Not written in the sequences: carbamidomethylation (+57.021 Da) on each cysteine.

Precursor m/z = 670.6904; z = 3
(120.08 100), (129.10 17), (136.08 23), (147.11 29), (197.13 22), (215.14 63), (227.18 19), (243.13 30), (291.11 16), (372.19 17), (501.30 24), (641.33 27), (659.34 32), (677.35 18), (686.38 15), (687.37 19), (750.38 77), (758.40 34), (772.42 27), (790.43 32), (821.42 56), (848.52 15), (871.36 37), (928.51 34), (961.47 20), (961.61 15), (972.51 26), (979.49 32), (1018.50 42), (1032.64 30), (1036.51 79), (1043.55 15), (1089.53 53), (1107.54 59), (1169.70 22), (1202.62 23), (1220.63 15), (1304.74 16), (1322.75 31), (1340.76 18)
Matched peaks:
147.11 → y1
750.38 → y6
821.42 → y7
979.49 → y9
1036.51 → y10
1107.54 → y11
1220.63 → y12
243.13 → b2
677.35 → b6
790.43 → b7
129.10 → y1-H2O
686.38 → y6-CH4SO
961.47 → y9-H2O
972.51 → y10-CH4SO
1018.50 → y10-H2O
1043.55 → y11-CH4SO
1089.53 → y11-H2O
1202.62 → y12-H2O
372.19 → b3-H2O
659.34 → b6-H2O
772.42 → b7-H2O
215.14 → a2
227.18 → int(IL)
120.08 → imm F
Candidates:
- ELFSSILLAGGTASM(ox)QQLK (99%)
Theoretical neutral mass: 2009.0503 Da | Precursor error: -0.5 ppm | Cleavages seen: 9 of 18 | Precursor neutral mass: 2009.049 Da | Residues the ladder does not order: E1-L2, F3-I6, G11-T12, S14-L18

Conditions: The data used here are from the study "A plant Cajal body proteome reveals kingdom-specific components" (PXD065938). The biological source of the sample is Nicotiana benthamiana. Sample conditions: material: leaf nuclear fractions and isolated Cajal bodies; extract: fluorescence-activated sorted nuclei and particles, crosslink reversed; method: label-free, Orbitrap Exploris 480, top20 HCD; pooled peak list. Protease for the digest: trypsin. The software merged each recognised isotope cluster into one peak at charge 1.